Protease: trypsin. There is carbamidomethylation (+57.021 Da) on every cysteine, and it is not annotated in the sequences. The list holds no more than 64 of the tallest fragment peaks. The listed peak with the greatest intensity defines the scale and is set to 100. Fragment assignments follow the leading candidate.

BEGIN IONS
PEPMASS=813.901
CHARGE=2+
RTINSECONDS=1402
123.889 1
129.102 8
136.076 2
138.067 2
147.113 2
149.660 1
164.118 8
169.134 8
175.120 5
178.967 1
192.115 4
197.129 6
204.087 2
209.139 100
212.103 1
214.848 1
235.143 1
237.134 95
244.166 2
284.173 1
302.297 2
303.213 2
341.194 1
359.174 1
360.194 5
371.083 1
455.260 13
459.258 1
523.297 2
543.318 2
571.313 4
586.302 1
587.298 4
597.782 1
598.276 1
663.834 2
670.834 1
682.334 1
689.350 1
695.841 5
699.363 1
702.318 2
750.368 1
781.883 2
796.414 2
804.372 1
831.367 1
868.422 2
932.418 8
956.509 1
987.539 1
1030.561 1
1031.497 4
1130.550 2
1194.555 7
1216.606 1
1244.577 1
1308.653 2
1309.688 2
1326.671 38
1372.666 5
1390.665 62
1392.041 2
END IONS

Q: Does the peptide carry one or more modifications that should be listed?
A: Modified: yes (oxidation on M10).

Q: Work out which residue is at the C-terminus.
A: Lysine (K)

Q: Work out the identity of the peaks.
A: 129.102 (y1-H2O); 136.076 (immonium Y); 147.113 (y1); 169.134 (int(VP-CO)); 197.129 (int(VP)); 209.139 (a2); 237.134 (b2); 284.173 (y2); 341.194 (y3); 360.194 (int(PVY)); 459.258 (int(VPVY)); 523.297 (y5-CH4SO); 587.298 (y5); 597.782 (y10^2+); 689.350 (int(PVYVTE)); 695.841 (y12^2+); 702.318 (y6); 831.367 (y7); 868.422 (y8-CH4SO); 932.418 (y8); 1031.497 (y9); 1130.550 (y10-CH4SO); 1194.555 (y10); 1326.671 (y12-CH4SO); 1372.666 (y12-H2O); 1390.665 (y12)

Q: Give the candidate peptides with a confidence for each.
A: HVPVYVTEDM[+15.9949]VGHK (prob. 99%)

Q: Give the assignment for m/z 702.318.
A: It is y6 at m/z 702.318: the last 6 residues (DMVGHK), charge 1+.

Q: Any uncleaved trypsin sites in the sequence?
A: None present.

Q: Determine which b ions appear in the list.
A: b2.